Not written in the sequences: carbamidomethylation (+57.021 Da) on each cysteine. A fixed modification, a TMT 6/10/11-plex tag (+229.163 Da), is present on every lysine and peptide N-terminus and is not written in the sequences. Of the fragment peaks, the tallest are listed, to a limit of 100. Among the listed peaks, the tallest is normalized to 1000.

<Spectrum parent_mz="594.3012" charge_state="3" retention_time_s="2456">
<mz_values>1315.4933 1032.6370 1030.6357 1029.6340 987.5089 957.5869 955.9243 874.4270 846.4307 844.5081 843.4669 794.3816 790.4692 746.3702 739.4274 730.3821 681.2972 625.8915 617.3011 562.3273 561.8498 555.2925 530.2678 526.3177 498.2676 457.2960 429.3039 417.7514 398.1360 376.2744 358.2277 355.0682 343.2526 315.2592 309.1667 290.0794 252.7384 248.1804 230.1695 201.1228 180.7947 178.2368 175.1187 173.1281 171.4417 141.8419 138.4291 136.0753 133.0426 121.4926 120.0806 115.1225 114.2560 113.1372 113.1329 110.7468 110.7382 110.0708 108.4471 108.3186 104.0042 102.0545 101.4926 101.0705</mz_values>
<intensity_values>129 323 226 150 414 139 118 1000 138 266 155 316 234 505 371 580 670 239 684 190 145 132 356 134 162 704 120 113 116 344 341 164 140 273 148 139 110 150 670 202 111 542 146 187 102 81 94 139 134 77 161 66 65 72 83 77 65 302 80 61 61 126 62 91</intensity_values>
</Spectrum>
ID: QVCEQLISGQM[Oxidation]SR
Match confidence: 0.99
Precursor error: +0.4 ppm | Intensity explained: 49% | Backbone bonds with an ion: 7 of 12 | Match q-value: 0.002 | Residues the ladder does not order: C3-E4, S8-S12
Labelled peaks: 175.12 (y1 +R), 681.30 (y6), 794.38 (y7 +I), 358.23 (b1 +Q), 457.30 (b2 +V), 746.37 (b4 +CE), 874.43 (b5 +Q), 987.51 (b6 +L), 530.27 (y5-CH4SO), 617.30 (y6-CH4SO), 730.38 (y7-CH4SO), 843.47 (y8-CH4SO), 429.30 (a2), 846.43 (a5), 101.07 (immonium Q), 102.05 (immonium E), 133.04 (immonium C(cam)), 230.17 (intact tag)

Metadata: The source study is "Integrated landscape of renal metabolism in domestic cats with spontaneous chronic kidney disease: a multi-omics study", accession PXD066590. The sample is from Felis catus. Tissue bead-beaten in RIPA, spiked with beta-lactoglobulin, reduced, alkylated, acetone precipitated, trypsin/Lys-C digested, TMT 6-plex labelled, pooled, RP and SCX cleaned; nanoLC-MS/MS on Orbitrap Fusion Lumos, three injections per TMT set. The proteins were cleaved with trypsin. Spectra from Orbitrap Fusion Lumos.